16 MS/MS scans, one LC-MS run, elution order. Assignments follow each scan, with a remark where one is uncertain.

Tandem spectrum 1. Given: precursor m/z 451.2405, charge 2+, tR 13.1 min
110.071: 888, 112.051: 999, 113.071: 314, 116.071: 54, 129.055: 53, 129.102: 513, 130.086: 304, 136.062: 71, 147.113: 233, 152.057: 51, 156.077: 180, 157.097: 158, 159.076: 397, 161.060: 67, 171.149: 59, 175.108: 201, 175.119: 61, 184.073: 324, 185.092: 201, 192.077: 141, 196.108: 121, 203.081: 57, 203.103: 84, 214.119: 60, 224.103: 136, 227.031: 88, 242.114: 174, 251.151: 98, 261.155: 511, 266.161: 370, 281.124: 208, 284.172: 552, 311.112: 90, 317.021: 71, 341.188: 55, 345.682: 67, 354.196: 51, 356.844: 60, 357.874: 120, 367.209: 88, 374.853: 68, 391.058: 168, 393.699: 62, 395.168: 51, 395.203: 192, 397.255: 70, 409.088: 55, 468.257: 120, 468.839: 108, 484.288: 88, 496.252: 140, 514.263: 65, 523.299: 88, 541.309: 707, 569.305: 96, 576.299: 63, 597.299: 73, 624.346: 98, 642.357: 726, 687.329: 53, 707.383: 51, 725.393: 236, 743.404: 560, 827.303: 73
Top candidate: GTTTGSLHK (confidence 0.99)
Bonds covered: 7 of 8 | Organism: Homo sapiens
Marked peaks:
147.113 y(1)
284.172 y(2)
397.255 y(3)
484.288 y(4)
541.309 y(5)
642.357 y(6)
743.404 y(7)
159.076 b(2)
129.102 y(1)-18
130.086 y(1)-17
266.161 y(2)-18
523.299 y(5)-18
624.346 y(6)-18
725.393 y(7)-18
242.114 b(3)-18
175.108 int(TT-28)
185.092 int(TT-18)
203.103 int(TT)
251.151 int(LH)
395.203 int(GSLH)
110.071 immonium H

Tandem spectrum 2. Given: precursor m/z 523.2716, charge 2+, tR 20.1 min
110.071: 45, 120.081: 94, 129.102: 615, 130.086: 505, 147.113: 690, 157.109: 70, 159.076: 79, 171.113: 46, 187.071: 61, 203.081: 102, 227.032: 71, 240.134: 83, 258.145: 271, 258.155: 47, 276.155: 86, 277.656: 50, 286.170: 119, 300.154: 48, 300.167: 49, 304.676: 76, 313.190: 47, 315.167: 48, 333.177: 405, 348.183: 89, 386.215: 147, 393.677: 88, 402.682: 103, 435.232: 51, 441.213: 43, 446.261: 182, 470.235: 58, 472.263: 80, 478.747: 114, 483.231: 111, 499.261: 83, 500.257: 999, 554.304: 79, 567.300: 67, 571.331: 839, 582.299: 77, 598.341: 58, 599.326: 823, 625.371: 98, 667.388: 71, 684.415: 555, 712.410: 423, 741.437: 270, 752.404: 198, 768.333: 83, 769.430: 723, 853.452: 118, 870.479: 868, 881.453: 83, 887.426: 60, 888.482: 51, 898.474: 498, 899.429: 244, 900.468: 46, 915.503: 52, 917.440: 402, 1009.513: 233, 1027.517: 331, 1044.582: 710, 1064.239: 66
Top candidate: unknown
Some peaks fit a peptide that may have been co-isolated: RTQNVLGEK (2+), giving y(1) 147.113, b(2) 258.155, y(2) 276.155, y(3) 333.177, b(3) 386.215, y(4) 446.261, b(4) 500.257, b(5) 599.326, b(6) 712.410, b(7) 769.430, y(8) 888.482, b(8) 898.474

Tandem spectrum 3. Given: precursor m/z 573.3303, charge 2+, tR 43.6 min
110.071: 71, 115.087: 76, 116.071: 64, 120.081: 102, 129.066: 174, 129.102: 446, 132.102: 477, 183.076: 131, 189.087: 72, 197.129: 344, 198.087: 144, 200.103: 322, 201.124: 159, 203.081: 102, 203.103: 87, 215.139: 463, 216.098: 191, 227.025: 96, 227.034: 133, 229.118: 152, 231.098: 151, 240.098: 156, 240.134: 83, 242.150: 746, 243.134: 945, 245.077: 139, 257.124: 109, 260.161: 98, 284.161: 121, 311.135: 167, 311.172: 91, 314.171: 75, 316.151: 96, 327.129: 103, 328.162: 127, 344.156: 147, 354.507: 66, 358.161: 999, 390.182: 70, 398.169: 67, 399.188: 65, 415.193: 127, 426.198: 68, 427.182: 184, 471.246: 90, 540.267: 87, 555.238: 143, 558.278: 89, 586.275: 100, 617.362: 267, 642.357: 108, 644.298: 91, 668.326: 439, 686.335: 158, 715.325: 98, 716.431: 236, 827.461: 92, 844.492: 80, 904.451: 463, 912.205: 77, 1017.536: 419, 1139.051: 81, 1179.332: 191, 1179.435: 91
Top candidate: no confident match

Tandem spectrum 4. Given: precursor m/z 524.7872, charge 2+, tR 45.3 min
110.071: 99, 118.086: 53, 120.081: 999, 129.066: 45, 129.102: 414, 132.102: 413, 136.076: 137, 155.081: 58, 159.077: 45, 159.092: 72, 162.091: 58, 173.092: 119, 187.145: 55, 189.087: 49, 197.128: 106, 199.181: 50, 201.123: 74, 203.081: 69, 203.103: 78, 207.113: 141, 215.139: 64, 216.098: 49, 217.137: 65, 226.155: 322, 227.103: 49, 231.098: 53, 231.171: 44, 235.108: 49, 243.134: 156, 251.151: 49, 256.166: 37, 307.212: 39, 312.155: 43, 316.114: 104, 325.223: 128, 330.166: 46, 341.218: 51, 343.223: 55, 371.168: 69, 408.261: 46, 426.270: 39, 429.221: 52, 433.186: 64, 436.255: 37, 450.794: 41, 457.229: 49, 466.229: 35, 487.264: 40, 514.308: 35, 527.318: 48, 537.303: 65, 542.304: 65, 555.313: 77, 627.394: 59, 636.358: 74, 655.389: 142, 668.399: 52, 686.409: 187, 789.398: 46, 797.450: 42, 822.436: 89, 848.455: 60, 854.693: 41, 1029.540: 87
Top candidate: unidentified

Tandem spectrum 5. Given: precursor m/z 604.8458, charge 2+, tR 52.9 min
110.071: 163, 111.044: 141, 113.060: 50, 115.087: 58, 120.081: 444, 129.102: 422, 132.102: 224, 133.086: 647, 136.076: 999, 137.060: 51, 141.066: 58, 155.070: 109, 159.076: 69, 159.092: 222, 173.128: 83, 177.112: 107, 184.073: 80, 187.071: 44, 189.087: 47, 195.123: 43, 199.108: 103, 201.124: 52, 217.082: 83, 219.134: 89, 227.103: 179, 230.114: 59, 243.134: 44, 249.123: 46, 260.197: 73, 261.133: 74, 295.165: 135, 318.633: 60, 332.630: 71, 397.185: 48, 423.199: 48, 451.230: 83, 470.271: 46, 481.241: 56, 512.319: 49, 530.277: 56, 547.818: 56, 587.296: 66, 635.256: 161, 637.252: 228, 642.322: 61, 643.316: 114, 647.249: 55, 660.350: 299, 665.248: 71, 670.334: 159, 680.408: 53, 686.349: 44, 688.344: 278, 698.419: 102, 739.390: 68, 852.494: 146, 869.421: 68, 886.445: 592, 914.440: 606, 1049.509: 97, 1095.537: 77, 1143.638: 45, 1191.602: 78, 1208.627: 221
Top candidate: unknown

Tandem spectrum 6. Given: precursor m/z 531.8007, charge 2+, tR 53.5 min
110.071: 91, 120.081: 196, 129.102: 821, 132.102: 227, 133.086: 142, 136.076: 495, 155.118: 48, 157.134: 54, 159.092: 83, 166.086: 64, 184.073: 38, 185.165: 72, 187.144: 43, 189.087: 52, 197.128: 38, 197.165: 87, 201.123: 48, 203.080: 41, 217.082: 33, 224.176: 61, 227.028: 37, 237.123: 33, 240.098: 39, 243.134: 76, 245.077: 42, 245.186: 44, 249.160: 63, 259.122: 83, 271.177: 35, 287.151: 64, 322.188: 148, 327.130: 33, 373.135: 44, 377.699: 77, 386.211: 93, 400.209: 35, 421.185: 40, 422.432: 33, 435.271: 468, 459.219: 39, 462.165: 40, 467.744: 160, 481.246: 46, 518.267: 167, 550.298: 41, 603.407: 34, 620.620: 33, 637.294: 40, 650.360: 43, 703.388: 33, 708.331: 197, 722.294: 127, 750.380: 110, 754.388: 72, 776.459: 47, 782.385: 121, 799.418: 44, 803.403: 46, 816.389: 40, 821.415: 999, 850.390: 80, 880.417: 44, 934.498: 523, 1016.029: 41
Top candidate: KLAAEDFRL (confidence 0.98)
Bonds covered: 6 of 8 | Organism: Homo sapiens
Marked peaks:
132.102 y(1)
435.271 y(3)
550.298 y(4)
750.380 y(6)
821.415 y(7)
934.498 y(8)
271.177 y(2)-17
803.403 y(7)-18
224.176 b(2)-18
120.081 immonium F

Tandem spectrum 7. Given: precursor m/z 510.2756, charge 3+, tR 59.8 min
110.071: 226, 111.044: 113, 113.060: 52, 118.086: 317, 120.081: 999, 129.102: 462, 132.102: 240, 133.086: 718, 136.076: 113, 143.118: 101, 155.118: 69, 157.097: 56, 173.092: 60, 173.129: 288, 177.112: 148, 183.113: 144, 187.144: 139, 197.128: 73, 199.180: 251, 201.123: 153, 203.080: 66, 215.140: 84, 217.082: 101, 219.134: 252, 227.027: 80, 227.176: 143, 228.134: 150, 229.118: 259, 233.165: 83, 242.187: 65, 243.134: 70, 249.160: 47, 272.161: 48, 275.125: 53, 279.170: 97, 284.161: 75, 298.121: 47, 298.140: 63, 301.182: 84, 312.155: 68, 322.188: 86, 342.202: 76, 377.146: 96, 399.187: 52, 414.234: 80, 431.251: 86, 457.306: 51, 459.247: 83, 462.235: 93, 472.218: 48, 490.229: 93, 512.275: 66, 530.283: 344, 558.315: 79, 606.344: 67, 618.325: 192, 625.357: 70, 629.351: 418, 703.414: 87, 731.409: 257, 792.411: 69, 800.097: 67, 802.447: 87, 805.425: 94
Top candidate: no reliable match

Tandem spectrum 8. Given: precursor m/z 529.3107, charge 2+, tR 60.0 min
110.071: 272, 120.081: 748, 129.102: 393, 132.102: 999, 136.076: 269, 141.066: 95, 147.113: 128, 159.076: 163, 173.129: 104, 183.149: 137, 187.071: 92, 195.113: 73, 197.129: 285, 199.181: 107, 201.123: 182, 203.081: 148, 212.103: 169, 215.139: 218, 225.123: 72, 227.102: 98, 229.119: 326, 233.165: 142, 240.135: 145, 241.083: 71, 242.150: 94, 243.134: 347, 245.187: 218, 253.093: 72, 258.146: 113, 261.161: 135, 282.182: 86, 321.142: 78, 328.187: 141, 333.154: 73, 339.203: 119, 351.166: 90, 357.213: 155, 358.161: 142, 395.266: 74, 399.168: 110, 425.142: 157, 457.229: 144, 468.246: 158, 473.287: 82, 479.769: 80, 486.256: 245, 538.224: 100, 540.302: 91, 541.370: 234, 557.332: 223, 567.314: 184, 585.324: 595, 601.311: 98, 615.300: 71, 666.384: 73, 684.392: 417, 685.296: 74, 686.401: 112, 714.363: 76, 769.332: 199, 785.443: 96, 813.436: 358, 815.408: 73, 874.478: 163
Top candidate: KEVEVVEII (confidence 0.98)
Bonds covered: 7 of 8 | Organism: Homo sapiens
Marked peaks:
132.102 y(1)
245.187 y(2)
258.146 b(2)
357.213 b(3)
486.256 b(4)
585.324 b(5)
684.392 b(6)
813.436 b(7)
240.135 b(2)-18
339.203 b(3)-18
468.246 b(4)-18
567.314 b(5)-18
666.384 b(6)-18
557.332 a(5)
785.443 a(7)
328.187 int(VEV)
358.161 int(EVE)
457.229 int(EVEV)

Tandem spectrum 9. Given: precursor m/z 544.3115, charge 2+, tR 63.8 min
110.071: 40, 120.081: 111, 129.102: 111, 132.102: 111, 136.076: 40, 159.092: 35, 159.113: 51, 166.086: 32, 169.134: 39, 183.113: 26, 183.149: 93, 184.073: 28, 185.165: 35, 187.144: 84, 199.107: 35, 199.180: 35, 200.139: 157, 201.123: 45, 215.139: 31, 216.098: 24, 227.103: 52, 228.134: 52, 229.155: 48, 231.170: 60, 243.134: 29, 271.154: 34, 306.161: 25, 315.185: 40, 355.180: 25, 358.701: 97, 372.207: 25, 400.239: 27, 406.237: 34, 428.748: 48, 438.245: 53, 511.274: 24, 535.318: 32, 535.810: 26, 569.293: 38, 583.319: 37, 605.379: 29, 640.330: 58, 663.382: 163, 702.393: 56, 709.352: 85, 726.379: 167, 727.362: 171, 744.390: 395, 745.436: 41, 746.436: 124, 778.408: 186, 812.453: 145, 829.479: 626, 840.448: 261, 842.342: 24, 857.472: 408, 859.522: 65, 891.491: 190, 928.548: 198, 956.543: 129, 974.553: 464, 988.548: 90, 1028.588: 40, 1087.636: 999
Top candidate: unidentified

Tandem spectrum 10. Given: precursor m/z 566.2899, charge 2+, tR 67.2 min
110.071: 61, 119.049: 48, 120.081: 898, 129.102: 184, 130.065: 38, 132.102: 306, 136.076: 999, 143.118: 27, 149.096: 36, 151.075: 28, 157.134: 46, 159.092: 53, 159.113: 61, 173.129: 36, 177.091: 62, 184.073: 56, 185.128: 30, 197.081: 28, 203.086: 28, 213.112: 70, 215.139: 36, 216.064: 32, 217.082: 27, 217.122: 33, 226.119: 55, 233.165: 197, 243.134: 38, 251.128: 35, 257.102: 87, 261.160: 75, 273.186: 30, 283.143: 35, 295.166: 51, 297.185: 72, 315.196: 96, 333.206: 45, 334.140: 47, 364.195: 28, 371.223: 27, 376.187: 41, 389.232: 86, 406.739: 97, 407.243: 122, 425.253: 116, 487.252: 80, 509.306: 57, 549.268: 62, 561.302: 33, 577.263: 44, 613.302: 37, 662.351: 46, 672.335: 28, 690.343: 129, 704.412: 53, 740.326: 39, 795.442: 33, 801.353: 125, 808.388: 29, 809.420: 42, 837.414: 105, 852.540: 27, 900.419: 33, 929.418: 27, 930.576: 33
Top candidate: FLDKGEFYI (confidence 0.90)
Bonds covered: 6 of 8 | Organism: Homo sapiens
Marked peaks:
132.102 y(1)
295.166 y(2)
261.160 b(2)
376.187 b(3)
561.302 b(5)
690.343 b(6)
837.414 b(7)
487.252 b(4)-17
672.335 b(6)-18
233.165 a(2)
662.351 a(6)
809.420 a(7)
334.140 int(GEF)
120.081 immonium F
136.076 immonium Y

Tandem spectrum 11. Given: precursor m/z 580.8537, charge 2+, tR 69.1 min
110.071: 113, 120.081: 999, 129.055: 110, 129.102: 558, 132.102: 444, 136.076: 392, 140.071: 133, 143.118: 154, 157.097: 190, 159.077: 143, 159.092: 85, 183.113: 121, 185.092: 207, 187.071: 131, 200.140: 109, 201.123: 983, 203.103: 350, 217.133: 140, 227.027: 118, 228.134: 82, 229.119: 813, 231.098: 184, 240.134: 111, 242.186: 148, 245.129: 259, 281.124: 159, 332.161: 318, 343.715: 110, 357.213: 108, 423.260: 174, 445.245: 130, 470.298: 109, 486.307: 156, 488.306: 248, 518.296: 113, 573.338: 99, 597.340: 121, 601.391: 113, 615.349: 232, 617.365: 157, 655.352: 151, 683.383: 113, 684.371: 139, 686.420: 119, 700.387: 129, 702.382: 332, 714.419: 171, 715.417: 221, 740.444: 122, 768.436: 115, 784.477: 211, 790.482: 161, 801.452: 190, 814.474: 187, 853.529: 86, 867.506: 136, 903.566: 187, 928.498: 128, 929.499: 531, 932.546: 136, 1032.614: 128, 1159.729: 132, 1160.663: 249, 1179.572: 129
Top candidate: none found

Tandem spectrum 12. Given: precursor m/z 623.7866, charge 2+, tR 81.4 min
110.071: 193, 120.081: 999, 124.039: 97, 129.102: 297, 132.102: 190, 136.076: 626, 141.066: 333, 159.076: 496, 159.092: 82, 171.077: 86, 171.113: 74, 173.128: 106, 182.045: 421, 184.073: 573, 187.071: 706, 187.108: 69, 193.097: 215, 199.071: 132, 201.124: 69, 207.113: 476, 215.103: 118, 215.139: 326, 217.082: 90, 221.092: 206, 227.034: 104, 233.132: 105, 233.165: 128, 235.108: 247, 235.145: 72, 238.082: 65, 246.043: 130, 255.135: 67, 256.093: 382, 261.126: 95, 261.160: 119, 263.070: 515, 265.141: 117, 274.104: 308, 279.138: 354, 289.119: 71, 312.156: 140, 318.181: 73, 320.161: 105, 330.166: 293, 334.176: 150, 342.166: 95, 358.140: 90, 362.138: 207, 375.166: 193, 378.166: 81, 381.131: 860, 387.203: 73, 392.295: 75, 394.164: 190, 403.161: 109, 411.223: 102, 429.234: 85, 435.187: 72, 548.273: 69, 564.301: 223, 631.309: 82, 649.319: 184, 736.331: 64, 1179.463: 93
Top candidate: GESFLGYVDM(ox)L (confidence 0.90)
Bonds covered: 5 of 10 | Organism: Homo sapiens
Marked peaks:
132.102 y(1)
279.138 y(2)
394.164 y(3)
187.071 b(2)
274.104 b(3)
215.139 y(2)-64
261.126 y(2)-18
330.166 y(3)-64
429.234 y(4)-64
649.319 y(6)-64
256.093 b(3)-18
403.161 b(4)-18
736.331 b(7)-18
159.076 a(2)
318.181 int(FLG)
320.161 int(GYV)
334.176 int(LGY)
362.138 int(VDM(ox))
378.166 int(YVD)
435.187 int(GYVD)
120.081 immonium F
136.076 immonium Y

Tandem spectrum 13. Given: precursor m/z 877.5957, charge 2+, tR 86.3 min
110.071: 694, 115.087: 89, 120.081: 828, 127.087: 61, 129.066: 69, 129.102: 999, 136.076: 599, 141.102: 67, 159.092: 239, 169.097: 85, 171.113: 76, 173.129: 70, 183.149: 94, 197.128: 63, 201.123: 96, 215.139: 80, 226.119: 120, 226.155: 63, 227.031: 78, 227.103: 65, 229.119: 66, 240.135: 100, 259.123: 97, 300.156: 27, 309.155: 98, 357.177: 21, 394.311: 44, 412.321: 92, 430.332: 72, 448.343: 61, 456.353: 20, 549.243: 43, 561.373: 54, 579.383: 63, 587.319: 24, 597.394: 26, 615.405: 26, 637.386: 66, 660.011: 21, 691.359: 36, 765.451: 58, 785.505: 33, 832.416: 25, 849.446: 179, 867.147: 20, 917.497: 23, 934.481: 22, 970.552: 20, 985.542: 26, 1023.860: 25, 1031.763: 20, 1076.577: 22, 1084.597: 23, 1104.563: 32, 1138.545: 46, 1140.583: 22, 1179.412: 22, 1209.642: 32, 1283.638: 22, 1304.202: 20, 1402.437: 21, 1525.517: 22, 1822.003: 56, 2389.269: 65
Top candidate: not identified

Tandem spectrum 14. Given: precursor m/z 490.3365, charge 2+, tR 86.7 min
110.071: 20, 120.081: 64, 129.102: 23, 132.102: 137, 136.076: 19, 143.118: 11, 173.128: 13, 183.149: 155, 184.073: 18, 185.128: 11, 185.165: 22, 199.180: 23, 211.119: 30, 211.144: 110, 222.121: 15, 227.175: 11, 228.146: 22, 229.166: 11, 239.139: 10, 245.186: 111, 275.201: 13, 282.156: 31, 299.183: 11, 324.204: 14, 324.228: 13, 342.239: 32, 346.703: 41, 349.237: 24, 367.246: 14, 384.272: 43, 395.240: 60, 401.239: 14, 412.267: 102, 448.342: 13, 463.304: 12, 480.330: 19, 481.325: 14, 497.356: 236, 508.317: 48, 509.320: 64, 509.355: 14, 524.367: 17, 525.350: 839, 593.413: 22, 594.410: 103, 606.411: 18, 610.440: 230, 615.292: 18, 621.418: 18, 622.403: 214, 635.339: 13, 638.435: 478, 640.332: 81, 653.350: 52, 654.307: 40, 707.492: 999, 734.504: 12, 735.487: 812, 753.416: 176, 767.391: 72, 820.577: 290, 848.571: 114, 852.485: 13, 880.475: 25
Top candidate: ARALLLPLL (confidence 0.70) / ARIALLPLL (confidence 0.25)
Marked peaks under the best match:
132.102 y(1)
245.186 y(2)
342.239 y(3)
228.146 b(2)
299.183 b(3)
412.267 b(4)
525.350 b(5)
638.435 b(6)
735.487 b(7)
848.571 b(8)
227.175 y(2)-18
324.228 y(3)-18
211.119 b(2)-17
282.156 b(3)-17
395.240 b(4)-17
384.272 a(4)
497.356 a(5)
610.440 a(6)
707.492 a(7)
820.577 a(8)
183.149 int(LP-28)
185.128 int(AL)
211.144 int(LP)

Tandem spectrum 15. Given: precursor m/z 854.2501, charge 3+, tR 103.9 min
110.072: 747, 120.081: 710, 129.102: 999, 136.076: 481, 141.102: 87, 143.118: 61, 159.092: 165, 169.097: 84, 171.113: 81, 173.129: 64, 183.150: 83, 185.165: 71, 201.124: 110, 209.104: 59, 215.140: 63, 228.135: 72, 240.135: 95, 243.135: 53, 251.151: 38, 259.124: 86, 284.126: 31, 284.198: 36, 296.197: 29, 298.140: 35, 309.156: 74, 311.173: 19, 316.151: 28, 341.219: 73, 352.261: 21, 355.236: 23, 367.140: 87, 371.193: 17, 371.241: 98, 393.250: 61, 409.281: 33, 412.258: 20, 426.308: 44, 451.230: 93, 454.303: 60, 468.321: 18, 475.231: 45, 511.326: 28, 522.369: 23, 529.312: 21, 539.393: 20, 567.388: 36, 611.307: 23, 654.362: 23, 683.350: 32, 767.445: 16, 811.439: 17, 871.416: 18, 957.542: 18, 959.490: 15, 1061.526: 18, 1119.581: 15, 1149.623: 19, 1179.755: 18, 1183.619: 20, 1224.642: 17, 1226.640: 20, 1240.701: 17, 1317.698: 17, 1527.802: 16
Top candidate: none found

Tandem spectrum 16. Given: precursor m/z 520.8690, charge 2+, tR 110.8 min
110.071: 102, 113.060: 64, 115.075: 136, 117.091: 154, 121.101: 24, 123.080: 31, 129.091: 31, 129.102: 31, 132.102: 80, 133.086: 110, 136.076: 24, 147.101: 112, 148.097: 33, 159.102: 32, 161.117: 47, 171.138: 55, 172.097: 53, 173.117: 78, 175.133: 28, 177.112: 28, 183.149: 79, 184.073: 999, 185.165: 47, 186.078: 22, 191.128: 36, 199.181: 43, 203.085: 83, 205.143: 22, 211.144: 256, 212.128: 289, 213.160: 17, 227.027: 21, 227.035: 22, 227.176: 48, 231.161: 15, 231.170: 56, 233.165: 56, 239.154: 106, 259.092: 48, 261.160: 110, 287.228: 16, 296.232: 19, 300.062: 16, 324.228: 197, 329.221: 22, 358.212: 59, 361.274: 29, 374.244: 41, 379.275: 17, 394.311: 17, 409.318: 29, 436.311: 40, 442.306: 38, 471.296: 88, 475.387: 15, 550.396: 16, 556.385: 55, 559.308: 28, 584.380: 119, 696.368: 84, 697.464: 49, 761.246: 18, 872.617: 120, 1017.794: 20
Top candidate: no peptide assigned

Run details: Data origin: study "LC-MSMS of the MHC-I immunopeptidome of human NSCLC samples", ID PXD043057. Sample species: Homo sapiens. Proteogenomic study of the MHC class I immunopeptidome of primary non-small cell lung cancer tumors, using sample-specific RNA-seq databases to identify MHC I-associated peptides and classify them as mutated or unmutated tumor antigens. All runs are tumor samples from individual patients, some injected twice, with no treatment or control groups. Peptides analyzed as is, no protease digest. Mass spectrometer: orbitrap.